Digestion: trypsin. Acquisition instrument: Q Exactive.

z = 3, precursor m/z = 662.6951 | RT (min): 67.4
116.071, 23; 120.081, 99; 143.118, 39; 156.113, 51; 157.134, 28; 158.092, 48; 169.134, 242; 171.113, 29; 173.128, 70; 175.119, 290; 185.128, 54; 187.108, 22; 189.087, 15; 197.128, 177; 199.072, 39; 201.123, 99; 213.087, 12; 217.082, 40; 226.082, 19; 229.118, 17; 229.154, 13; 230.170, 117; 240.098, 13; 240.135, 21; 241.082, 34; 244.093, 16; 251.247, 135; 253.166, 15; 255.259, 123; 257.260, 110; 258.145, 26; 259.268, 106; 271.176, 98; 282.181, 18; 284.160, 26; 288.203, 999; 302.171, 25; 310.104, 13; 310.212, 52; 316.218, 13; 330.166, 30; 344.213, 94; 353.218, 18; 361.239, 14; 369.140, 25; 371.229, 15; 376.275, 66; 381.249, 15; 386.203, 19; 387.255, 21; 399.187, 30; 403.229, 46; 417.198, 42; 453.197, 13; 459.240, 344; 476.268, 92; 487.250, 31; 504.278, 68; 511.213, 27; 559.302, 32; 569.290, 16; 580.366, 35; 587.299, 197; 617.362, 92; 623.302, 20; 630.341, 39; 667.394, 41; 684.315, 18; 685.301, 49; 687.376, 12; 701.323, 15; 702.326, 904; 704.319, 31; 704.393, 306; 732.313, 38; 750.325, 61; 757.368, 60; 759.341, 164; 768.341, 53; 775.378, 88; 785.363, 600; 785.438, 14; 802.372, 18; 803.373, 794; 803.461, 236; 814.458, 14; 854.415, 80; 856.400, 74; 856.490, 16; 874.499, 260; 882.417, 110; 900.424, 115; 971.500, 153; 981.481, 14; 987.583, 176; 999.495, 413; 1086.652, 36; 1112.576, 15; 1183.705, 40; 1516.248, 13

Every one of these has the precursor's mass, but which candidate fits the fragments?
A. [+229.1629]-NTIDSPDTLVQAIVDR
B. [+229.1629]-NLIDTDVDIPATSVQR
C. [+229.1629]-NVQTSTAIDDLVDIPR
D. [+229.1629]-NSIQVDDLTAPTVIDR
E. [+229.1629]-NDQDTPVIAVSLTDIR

Choice E, [+229.1629]-NDQDTPVIAVSLTDIR.

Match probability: 99%
Identified fragments:
175.119	y1 +R
288.203	y2 +I
403.229	y3 +D
504.278	y4 +T
617.362	y5 +L
704.393	y6 +S
803.461	y7 +V
874.499	y8 +A
987.583	y9 +I
1086.652	y10 +V
1183.705	y11 +P
344.213	b1 +[+229.1629]-N
459.240	b2 +D
587.299	b3 +Q
702.326	b4 +D
803.373	b5 +T
900.424	b6 +P
999.495	b7 +V
1112.576	b8 +I
158.092	y1-NH3
271.176	y2-NH3
386.203	y3-NH3
487.250	y4-NH3
856.490	y8-H2O
569.290	b3-H2O
684.315	b4-H2O
685.301	b4-NH3
785.363	b5-H2O
882.417	b6-H2O
981.481	b7-H2O
316.218	a1
559.302	a3
775.378	a5
971.500	a7
143.118	int. AV-CO
157.134	int. IA-CO
169.134	int. PV-CO
171.113	int. AV
173.128	int. SL-CO
185.128	int. IA
187.108	int. VS
189.087	int. DT-CO
197.128	int. PV
199.072	int. DT-H2O
201.123	int. SL
217.082	int. DT
229.118	int. DI
240.135	int. AVS-H2O
244.093	int. DQ
258.145	int. AVS
284.160	int. SLT-H2O
302.171	int. SLT
310.212	int. PVI
330.166	int. LTD
371.229	int. IAVS
381.249	int. PVIA
417.198	int. SLTD
230.170	cleaved tag